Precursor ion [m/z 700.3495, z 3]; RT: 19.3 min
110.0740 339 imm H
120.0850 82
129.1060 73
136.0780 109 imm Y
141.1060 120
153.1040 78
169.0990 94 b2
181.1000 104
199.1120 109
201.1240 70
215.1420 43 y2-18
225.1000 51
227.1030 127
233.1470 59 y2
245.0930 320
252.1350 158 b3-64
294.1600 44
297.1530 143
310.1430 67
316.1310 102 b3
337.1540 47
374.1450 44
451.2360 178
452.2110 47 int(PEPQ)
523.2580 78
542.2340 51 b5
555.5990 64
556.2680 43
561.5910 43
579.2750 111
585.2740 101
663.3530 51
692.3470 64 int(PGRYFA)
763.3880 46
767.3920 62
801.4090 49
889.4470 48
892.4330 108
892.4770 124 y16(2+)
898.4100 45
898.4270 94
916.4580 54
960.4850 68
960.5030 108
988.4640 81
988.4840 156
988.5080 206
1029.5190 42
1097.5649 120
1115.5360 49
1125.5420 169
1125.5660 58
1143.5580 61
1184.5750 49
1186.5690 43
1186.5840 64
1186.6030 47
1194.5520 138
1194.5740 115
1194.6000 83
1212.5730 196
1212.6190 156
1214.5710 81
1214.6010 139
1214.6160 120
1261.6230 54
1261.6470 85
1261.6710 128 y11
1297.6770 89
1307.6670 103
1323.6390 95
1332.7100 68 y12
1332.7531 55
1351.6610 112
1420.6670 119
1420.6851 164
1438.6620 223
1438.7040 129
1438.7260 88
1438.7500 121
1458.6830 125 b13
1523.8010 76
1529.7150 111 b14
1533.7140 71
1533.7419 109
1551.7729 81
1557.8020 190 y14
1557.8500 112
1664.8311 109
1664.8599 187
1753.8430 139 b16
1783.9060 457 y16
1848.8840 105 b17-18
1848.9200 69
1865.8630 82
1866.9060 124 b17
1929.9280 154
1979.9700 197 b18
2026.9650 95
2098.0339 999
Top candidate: APM[Oxidation]PEPQAPGRYFAHSILT
Confidence: very strong
Modified residues: oxidation on M3
Matched intensity: 25%
Bonds covered: 10 of 18
Precursor neutral mass: 2098.027 Da
Order not shown by the fragments: A1-P2, P4-E5, P6-Q7, P9-F13, H15-S16

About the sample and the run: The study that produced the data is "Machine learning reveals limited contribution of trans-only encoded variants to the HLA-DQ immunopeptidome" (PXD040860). The material is from Homo sapiens. Sample details: run type: fraction series; strain: IHW09072; material: HLA-homozygous B lymphoblastoid cells; medium: RPMI with 15% fetal bovine serum and sodium pyruvate; extract: HLA-DQ-bound peptides (SPVL3 antibody affinity eluate); fraction: RP-HPLC fraction 23. Protease treatment was omitted before the peptides were measured. These spectra were measured on TripleTOF 5600.